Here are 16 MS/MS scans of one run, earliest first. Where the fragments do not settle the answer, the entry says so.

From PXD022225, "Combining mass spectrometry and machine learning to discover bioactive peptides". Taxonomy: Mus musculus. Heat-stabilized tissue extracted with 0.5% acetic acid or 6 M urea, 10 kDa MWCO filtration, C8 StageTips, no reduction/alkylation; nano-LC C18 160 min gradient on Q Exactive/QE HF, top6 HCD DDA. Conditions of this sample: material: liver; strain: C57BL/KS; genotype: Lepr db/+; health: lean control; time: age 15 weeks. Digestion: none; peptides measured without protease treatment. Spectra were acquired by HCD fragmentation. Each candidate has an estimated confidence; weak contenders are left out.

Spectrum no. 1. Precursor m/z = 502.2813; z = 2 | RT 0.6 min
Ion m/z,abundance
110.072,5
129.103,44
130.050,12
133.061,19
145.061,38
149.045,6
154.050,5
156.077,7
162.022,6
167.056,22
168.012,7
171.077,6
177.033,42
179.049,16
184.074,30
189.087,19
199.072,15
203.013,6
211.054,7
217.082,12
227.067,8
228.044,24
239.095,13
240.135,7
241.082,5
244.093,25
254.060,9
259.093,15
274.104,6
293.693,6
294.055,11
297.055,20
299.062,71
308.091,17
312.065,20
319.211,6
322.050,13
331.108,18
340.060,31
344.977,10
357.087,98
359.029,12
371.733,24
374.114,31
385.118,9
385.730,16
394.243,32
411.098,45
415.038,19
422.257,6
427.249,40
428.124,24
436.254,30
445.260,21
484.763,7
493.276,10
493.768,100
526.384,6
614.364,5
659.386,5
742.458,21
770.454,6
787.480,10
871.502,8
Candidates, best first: {"SEKRIKEN": 0.80}
Fragment ions: 493.768 [precursor-17(2+)], 427.249 [b7-18(2+)], 394.243 [y6(2+)], 436.254 [b7(2+)], 244.093 [y2-18], 371.733 [b6(2+)], 742.458 [b6], 189.087 [a2], 133.061 [y1], 385.730 [y6-17(2+)], 199.072 [b2-18], 217.082 [b2], 493.276 [precursor-18(2+)], 787.480 [y6], 871.502 [b7], 526.384 [KRIK internal], 770.454 [y6-17], 659.386 [y5], 614.364 [b5]

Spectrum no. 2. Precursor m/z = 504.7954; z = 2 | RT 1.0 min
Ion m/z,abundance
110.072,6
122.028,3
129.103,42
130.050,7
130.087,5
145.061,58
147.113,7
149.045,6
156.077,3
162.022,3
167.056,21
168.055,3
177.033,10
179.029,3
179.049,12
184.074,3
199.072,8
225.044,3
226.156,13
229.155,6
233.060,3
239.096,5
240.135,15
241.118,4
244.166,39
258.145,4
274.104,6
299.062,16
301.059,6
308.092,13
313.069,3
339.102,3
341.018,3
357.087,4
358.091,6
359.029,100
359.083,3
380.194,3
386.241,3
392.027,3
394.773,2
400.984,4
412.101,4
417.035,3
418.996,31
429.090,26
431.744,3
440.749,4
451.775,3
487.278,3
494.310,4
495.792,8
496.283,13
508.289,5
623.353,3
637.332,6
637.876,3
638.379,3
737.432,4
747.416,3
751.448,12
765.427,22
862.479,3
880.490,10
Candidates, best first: {"KEKELHPK": 0.98}
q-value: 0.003; Protein: NADH dehydrogenase [ubiquinone] flavoprotein 3, mitochondrial (Ndufv3, Q8BK30)
Fragment ions: 129.103 [y1-18], 244.166 [y2], 765.427 [b6], 240.135 [b2-18], 496.283 [precursor-17(2+)], 226.156 [y2-18], 751.448 [y6], 880.490 [y7], 495.792 [precursor-18(2+)], 147.113 [y1], 110.072 [imm H], 508.289 [KELH internal], 130.087 [y1-17], 258.145 [b2], 241.118 [b2-17], 737.432 [a6], 494.310 [y4], 440.749 [y7(2+)], 431.744 [b7(2+)], 747.416 [b6-18], 623.353 [y5], 380.194 [ELH internal], 862.479 [b7], 386.241 [b3]

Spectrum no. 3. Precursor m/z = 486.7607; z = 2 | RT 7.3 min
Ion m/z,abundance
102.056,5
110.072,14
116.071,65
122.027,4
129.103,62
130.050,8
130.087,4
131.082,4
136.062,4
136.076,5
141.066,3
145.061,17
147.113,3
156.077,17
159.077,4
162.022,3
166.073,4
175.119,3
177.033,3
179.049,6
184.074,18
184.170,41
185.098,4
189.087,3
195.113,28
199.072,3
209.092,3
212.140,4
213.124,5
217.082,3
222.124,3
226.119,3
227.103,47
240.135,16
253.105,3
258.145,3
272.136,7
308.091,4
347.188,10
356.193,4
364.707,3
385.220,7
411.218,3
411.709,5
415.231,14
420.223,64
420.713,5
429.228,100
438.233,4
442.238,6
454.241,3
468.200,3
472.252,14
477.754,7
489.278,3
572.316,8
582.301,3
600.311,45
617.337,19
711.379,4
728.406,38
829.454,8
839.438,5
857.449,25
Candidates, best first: {"RDLSQKEP": 0.95}
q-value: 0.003; Protein: Sedoheptulokinase (Shpk, Q9D5J6)
Fragment ions: 429.228 [b7(2+)], 116.071 [y1], 420.223 [b7-18(2+)], 227.103 [y2-18], 600.311 [b5], 728.406 [b6], 857.449 [b7], 240.135 [KE-18 internal], 472.252 [b4], 572.316 [a5], 829.454 [a7], 477.754 [precursor-18(2+)], 272.136 [b2], 385.220 [b3], 839.438 [b7-18], 102.056 [imm E], 420.713 [b7-17(2+)], 711.379 [b6-17], 356.193 [b6-17(2+)], 258.145 [KE internal], 454.241 [b4-18], 364.707 [b6(2+)], 582.301 [b5-18]

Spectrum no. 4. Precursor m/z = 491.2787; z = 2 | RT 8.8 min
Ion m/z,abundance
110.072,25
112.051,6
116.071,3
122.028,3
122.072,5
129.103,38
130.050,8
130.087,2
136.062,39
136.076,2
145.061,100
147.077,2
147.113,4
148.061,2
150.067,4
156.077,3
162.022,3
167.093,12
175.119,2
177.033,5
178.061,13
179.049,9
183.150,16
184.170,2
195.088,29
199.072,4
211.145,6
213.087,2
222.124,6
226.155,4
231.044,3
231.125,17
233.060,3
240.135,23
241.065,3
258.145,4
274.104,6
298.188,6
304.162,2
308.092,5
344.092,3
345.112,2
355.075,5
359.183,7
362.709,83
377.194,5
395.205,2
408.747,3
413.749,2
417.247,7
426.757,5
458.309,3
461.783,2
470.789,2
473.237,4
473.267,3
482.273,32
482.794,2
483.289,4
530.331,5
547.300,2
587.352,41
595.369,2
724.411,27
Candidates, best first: {"EKHGILRE": 0.99}
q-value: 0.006
Fragment ions: 362.709 [y6(2+)], 587.352 [y5], 482.273 [precursor-18(2+)], 195.088 [HG internal], 724.411 [y6], 110.072 [imm H], 240.135 [b2-18], 167.093 [HG-28 internal], 130.050 [y1-18], 417.247 [y3], 426.757 [y7(2+)], 377.194 [b3-18], 530.331 [y4], 258.145 [b2], 408.747 [b7-18(2+)], 304.162 [y2], 395.205 [b3], 148.061 [y1], 547.300 [b5-18]

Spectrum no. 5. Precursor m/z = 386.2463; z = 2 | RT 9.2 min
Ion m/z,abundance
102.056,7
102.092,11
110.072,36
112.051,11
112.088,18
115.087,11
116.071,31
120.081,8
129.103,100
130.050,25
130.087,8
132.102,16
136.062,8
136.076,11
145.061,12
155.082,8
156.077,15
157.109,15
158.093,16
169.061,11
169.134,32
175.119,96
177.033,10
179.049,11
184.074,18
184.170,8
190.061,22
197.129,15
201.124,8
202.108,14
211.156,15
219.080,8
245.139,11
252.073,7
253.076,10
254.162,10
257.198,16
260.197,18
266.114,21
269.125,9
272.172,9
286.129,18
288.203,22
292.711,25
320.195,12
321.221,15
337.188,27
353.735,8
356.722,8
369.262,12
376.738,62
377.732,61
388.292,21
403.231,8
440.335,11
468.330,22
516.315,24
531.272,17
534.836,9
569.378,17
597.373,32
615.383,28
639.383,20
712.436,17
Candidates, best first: {"RVLGQAK": 0.35, "RVLVTGGA-[-0.9840]": 0.20}
More than one peptide fits the precursor and some of the fragments.
Fragment ions, assuming the first: 129.103 [y1-18], 377.732 [precursor-17(2+)], 615.383 [y6], 516.315 [y5], 112.088 [imm R-17], 369.262 [b3], 201.124 [y2-17], 130.087 [y1-17], 403.231 [y4]

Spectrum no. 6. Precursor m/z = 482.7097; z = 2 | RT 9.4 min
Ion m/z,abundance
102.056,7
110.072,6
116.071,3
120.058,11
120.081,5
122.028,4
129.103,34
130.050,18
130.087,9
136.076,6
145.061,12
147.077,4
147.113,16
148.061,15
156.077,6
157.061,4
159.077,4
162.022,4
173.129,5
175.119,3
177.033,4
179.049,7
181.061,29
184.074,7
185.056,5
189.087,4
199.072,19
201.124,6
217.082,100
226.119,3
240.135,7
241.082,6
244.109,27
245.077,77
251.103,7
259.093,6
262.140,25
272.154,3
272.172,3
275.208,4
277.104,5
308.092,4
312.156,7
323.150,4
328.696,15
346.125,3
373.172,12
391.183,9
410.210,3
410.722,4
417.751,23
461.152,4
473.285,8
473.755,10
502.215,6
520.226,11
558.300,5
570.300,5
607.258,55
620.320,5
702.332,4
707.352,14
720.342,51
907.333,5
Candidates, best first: {"DELSEEDK": 0.98}
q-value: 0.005; Protein: ATP synthase F(1) complex catalytic subunit beta, mitochondrial (Atp5f1b, P56480)
Fragment ions: 217.082 [a2], 245.077 [b2], 607.258 [y5], 720.342 [y6], 129.103 [y1-18], 262.140 [y2], 147.113 [y1], 373.172 [y3-18], 520.226 [y4], 391.183 [y3], 130.087 [y1-17], 102.056 [imm E], 241.082 [EE-18 internal], 259.093 [EE internal], 201.124 [LS internal], 502.215 [y4-18], 173.129 [LS-28 internal], 702.332 [y6-18], 461.152 [SEED internal], 346.125 [SEE internal]

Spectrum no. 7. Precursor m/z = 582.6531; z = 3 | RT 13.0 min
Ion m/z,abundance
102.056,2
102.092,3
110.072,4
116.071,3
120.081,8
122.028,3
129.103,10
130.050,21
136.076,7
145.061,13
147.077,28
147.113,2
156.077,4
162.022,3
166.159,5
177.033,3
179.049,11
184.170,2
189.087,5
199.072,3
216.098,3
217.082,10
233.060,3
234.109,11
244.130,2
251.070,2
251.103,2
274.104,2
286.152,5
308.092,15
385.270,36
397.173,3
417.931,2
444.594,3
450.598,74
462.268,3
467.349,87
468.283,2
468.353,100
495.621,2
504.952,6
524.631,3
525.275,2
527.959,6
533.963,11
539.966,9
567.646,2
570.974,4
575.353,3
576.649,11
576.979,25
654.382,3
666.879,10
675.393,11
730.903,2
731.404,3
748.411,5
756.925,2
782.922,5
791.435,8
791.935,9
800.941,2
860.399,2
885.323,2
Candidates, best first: {"[+42.0106]-SRPVRNRKVVDYSQ": 0.85}
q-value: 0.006; Protein: Nuclear ubiquitous casein and cyclin-dependent kinase substrate 1 (Nucks1, Q80XU3)
Fragment ions: 147.077 [y1], 576.979 [precursor-17(3+)], 130.050 [b1], 675.393 [b11(2+)], 234.109 [y2], 576.649 [precursor-18(3+)], 666.879 [b11-17(2+)], 217.082 [y2-17], 791.935 [b13-17(2+)], 791.435 [b13-18(2+)], 136.076 [imm Y], 286.152 [b2], 748.411 [b12-17(2+)], 216.098 [y2-18], 731.404 [y12(2+) M+1], 397.173 [y3], 102.056 [a1], 730.903 [y12(2+)], 756.925 [b12(2+)]

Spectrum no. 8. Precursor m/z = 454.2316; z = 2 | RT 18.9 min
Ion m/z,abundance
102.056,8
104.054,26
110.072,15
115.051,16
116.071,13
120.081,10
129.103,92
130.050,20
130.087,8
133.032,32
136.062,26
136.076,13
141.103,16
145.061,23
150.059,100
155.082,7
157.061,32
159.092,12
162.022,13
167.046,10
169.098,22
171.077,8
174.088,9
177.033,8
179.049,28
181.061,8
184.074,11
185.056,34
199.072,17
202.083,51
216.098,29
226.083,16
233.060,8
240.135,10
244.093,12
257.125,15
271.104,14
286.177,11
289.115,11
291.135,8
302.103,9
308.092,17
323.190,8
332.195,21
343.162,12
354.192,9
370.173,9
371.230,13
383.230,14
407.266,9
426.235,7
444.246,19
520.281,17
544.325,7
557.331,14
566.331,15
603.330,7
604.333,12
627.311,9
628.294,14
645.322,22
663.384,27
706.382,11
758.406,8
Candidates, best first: {"SNSVKEIM": 0.85}
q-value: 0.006; Protein: Cathepsin B (Ctsb, P10605)
Fragment ions: 150.059 [y1], 202.083 [b2], 185.056 [b2-17], 104.054 [imm M], 645.322 [b6], 444.246 [SVKE internal], 520.281 [y4], 628.294 [b6-17], 271.104 [b3-18], 371.230 [KEI internal], 184.074 [b2-18], 706.382 [y6], 289.115 [b3], 174.088 [a2], 627.311 [b6-18], 370.173 [b4-18], 758.406 [b7], 102.056 [imm E]

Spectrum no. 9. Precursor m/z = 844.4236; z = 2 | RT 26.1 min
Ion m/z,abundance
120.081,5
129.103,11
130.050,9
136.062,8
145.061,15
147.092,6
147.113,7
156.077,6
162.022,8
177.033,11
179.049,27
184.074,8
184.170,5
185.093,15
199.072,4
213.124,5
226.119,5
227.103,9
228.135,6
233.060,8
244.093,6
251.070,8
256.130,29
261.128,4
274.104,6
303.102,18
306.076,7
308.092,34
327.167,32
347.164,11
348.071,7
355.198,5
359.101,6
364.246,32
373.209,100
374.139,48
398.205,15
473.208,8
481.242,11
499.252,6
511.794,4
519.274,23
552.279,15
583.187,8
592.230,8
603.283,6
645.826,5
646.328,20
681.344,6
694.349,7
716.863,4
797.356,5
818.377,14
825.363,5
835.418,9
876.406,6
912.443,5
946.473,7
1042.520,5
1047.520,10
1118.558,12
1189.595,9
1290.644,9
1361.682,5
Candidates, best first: {"PGTAGGPGLKGNEGPAGPPG": 0.30}
Fragment ions: 327.167 [b4], 256.130 [b3], 398.205 [y5], 552.279 [y7], 1118.558 [b13-18], 835.418 [precursor-18(2+)], 1290.644 [b15], 228.135 [a3], 681.344 [b16(2+)], 1361.682 [b16], 645.826 [b15(2+)], 716.863 [y17(2+)]

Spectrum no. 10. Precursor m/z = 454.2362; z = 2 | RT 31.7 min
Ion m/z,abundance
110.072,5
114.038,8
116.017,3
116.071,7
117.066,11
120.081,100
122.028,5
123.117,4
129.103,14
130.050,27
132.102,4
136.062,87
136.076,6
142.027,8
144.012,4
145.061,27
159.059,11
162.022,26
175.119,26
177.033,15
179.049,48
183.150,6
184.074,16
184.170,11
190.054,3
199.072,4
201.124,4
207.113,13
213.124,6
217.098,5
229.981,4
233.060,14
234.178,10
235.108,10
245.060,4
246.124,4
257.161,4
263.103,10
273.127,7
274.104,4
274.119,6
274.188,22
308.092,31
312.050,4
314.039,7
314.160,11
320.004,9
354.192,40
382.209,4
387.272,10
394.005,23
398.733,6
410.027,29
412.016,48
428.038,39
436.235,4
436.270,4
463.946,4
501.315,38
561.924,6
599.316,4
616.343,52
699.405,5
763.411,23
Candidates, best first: {"GSFDNIVR": 0.98}
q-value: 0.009; Protein: 3-ketodihydrosphingosine reductase (Kdsr, Q6GV12)
Fragment ions: 120.081 [imm F], 616.343 [y5], 501.315 [y4], 145.061 [b2], 175.119 [y1], 763.411 [y6], 274.188 [y2], 117.066 [a2], 387.272 [y3], 274.119 [b3-18], 257.161 [y2-17], 382.209 [y6(2+)], 599.316 [y5-17]

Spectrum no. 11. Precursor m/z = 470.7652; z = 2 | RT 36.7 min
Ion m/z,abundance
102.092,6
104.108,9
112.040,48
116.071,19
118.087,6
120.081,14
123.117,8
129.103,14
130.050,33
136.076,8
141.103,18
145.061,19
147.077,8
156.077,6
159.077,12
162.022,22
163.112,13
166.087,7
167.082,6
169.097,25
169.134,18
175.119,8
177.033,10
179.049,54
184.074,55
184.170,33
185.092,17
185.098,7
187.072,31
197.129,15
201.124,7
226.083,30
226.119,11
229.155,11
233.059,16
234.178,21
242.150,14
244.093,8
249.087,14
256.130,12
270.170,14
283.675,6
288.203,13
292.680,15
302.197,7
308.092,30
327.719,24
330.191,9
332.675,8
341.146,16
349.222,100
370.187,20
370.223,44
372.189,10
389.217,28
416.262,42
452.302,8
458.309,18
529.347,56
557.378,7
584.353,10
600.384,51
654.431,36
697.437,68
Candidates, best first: no confident match

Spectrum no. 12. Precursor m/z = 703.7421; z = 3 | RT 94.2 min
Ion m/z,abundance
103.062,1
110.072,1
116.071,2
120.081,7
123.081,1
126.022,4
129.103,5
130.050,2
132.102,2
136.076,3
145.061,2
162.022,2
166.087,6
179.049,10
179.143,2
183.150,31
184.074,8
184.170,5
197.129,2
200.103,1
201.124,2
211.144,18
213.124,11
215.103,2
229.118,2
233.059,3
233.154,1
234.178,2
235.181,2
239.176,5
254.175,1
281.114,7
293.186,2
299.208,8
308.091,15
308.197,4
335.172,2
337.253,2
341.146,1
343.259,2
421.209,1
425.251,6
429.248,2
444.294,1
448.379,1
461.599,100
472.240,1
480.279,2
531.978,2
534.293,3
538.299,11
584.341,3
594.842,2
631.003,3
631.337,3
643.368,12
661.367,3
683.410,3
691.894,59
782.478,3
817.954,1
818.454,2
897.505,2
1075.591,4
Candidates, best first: unknown

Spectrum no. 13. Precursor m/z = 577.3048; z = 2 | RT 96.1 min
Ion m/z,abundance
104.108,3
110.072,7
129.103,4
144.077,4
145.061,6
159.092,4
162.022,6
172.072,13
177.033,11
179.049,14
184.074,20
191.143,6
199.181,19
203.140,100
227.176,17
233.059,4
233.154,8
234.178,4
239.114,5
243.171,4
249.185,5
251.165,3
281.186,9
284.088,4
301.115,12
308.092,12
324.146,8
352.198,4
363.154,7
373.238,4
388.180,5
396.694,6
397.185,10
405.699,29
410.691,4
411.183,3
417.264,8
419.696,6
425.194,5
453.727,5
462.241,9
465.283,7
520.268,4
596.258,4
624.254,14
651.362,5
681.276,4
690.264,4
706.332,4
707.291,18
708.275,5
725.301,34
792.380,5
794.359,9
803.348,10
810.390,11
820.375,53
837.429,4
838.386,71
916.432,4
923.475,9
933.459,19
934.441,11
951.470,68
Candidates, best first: {"NGEWHTIILA": 0.90}
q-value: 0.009
Fragment ions: 203.140 [y2], 838.386 [b7], 951.470 [b8], 820.375 [b7-18], 725.301 [b6], 199.181 [II-28 internal], 933.459 [b8-18], 707.291 [b6-18], 227.176 [II internal], 624.254 [b5], 172.072 [b2], 301.115 [b3], 934.441 [b8-17], 810.390 [a7], 923.475 [a8], 324.146 [WH internal], 110.072 [imm H], 465.283 [HTII internal], 363.154 [b6(2+)], 419.696 [b7(2+)], 708.275 [b6-17], 239.114 [HT internal], 425.194 [WHT internal], 596.258 [a5], 144.077 [a2], 284.088 [b3-17], 410.691 [b7-18(2+)], 159.092 [imm W], 352.198 [HTI internal], 411.183 [b7-17(2+)]

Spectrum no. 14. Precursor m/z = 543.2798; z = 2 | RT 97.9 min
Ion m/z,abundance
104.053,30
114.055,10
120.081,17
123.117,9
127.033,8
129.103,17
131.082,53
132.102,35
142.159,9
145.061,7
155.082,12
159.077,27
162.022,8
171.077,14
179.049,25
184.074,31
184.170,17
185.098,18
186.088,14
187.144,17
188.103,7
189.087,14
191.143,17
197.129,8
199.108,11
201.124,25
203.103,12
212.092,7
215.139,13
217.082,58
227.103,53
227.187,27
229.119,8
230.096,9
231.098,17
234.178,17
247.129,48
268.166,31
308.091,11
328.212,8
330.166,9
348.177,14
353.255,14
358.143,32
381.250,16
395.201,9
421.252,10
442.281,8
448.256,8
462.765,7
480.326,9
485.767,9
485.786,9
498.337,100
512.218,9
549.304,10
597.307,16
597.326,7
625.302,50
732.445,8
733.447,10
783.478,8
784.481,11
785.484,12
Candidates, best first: {"PEMPGLITDI": 0.98}
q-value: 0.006
Fragment ions: 227.103 [b2], 625.302 [b6], 247.129 [y2], 132.102 [y1], 358.143 [b3], 268.166 [PGL internal], 104.053 [imm M], 597.307 [a6], 381.250 [PGLI internal], 348.177 [y3], 199.108 [a2], 512.218 [b5], 330.166 [y3-18], 229.119 [y2-18], 597.326 [PGLITD internal]

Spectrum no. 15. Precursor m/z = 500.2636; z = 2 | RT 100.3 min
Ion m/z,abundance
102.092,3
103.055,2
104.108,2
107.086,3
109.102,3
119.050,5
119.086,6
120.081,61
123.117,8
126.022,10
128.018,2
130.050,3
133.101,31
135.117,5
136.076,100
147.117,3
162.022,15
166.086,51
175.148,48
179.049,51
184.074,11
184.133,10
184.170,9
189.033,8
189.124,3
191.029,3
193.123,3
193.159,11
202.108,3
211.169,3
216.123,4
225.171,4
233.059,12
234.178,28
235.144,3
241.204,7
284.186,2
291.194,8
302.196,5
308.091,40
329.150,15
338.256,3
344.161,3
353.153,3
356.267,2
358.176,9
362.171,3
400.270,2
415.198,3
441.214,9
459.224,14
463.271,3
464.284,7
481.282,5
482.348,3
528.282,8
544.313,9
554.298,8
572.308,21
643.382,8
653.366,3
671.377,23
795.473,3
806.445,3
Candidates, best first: {"PPYTIVYF": 0.95}
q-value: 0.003
Fragment ions: 136.076 [imm Y], 120.081 [imm F], 166.086 [y1], 671.377 [b6], 572.308 [b5], 329.150 [y2], 459.224 [b4], 358.176 [b3], 544.313 [a5], 441.214 [b4-18], 554.298 [b5-18], 643.382 [a6], 653.366 [b6-18], 362.171 [PYT internal], 344.161 [PYT-18 internal]

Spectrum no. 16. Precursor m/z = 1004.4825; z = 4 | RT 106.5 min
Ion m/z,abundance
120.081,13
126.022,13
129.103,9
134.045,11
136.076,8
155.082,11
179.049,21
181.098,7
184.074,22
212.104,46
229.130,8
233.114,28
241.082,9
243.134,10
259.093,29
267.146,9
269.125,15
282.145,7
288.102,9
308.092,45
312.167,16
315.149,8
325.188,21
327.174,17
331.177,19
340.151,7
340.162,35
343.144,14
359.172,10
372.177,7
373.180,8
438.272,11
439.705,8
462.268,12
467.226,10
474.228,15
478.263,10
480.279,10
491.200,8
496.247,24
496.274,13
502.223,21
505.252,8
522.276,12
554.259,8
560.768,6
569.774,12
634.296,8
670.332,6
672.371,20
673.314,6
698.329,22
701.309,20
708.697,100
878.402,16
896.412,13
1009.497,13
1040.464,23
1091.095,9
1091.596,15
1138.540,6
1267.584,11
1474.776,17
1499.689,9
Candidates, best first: none found